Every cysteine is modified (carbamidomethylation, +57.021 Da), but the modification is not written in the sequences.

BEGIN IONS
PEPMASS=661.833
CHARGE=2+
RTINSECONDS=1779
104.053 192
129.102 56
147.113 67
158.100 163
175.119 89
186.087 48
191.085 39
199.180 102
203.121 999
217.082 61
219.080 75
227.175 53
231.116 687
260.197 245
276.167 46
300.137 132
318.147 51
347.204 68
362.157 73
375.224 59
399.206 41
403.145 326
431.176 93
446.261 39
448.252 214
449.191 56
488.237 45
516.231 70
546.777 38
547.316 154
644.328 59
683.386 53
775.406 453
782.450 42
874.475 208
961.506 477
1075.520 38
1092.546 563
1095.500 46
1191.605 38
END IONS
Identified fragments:
175.119,y1
276.167,y2
347.204,y3
448.252,y4
547.316,y5
775.406,y7
874.475,y8
961.506,y9
1092.546,y10
546.777,y10++
1191.605,y11
231.116,b2
362.157,b3
449.191,b4
1075.520,y10-NH3
431.176,b4-H2O
203.121,a2
191.085,internal MS-CO
219.080,internal MS
300.137,internal VMS-H2O
318.147,internal VMS
104.053,imm. M
Ranked matches: {"MVMSVNNVTATR": "99%"}
PTMs: none | Calculated monoisotopic mass: 1321.6482 Da | Matched intensity: 75% | Bonds covered: 10 of 11 | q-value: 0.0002 | Protein match: Fatty acid-binding protein, muscle (PSYICH_LOCUS9855, A0A9P0D148) | Position in protein: 119-130

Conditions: The sample derives from Psylliodes chrysocephalus. Recorded for this sample: material: whole body, adult females (pool of 4). The enzyme used for digestion was trypsin. Precursors were fragmented using HCD; instrument: Q Exactive.